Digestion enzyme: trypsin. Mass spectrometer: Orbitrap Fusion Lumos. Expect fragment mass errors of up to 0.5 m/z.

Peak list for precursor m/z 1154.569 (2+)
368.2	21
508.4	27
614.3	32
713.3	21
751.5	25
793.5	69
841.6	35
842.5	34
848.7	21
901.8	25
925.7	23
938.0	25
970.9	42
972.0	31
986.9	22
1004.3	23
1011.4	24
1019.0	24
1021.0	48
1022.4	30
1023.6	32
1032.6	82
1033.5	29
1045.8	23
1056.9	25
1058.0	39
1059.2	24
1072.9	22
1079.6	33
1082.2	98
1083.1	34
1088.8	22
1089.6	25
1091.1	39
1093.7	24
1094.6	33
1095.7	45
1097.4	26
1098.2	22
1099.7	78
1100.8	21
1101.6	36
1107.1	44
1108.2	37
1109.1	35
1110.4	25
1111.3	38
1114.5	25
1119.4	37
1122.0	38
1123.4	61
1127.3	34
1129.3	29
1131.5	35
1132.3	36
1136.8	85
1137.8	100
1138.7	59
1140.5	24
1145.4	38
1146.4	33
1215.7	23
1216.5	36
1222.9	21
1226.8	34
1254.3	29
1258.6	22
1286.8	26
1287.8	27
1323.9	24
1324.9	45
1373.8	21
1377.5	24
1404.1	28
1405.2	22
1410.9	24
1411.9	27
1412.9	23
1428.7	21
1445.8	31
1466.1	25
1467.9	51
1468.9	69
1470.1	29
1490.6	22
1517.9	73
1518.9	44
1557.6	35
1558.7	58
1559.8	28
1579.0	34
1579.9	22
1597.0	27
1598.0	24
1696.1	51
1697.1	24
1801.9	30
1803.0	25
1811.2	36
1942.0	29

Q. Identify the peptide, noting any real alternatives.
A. MHVMDVQGSTEASAIKDYVVK
Assignment confidence: firm
Not ruled out: none in contention

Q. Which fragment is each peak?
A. b3 at 368.2; y4 at 508.4; b5 at 614.3; b6 at 713.3; y6 at 751.5; b7 at 841.6; y18^2 at 970.9; y9 at 1022.4; y10 at 1093.7; parent-18^2 at 1145.4; b11 at 1215.7; y11 at 1222.9; a12 at 1258.6; b12 at 1286.8; y12 at 1323.9; b13 at 1373.8; y13 at 1410.9; y14 at 1467.9; b15 at 1557.6

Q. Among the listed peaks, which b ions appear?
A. b3, b5, b6, b7, b11, b12, b13 and b15.

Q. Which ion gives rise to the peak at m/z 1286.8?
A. m/z 1286.8 corresponds to b12, i.e. the first 12 residues (MHVMDVQGSTEA), charge 1+.